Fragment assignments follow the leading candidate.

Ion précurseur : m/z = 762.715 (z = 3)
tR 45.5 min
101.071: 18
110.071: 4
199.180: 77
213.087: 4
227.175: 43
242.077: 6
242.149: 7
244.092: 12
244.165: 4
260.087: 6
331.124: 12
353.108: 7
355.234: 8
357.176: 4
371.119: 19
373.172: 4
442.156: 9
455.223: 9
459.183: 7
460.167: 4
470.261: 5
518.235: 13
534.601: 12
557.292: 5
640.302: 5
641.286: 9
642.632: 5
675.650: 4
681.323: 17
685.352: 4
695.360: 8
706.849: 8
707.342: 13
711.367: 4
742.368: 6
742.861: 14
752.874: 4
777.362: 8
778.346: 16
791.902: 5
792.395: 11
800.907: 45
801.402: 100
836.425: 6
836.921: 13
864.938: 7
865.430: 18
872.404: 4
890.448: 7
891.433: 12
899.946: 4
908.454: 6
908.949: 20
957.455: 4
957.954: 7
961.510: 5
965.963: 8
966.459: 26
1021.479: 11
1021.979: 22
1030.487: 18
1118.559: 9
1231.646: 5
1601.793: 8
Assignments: imm Q = 101.071 | imm H = 110.071 | a2 = 199.180 | PD internal = 213.087 | b2 = 227.175 | DSG-H2O internal = 242.077 | LQ internal = 242.149 | QD internal = 244.092 | DSG internal = 260.087 | QDS internal = 331.124 | b3 = 355.234 | LQD internal = 357.176 | y4 = 455.223 | b4 = 470.261 | b5 = 557.292 | y6 = 641.286 | b7 = 685.352 | y13(2+) = 695.360 | y14(2+) = 752.874 | y7 = 778.346 | y15-H2O(2+) = 792.395 | y15(2+) = 801.402 | y16(2+) = 836.921 | y17(2+) = 865.430 | y8 = 891.433 | y18-H2O(2+) = 899.946 | y18(2+) = 908.949 | y19-H2O(2+) = 957.455 | y19-NH3(2+) = 957.954 | y19(2+) = 966.459 | y20-H2O(2+) = 1021.479 | y20-NH3(2+) = 1021.979 | y20(2+) = 1030.487 | y10 = 1118.559 | y11 = 1231.646 | y15 = 1601.793
Ranking:
1. LLQDSGAPDGTLNIIHGQ[Deamidated]HEAV - 70%
2. LLQDSGAPDGTLN[Deamidated]IIHGQHEAV - 30%
These differ only in where the modification sits.
Taxon: Homo sapiens

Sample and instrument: Sample from Homo sapiens. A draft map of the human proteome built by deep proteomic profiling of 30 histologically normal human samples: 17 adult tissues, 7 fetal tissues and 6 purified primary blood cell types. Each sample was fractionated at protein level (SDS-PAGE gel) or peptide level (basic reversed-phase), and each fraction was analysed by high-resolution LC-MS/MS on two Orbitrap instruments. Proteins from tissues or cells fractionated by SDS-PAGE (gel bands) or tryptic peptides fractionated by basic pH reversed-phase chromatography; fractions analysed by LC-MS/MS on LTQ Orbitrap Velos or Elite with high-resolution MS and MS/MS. Recorded for this sample: clinical group: histologically normal; time: adult; material: liver; extract: basic reversed-phase peptide fractionation; method: basic reversed-phase fractionation, LTQ Orbitrap Velos; fraction: 13. Fragmentation technique: HCD.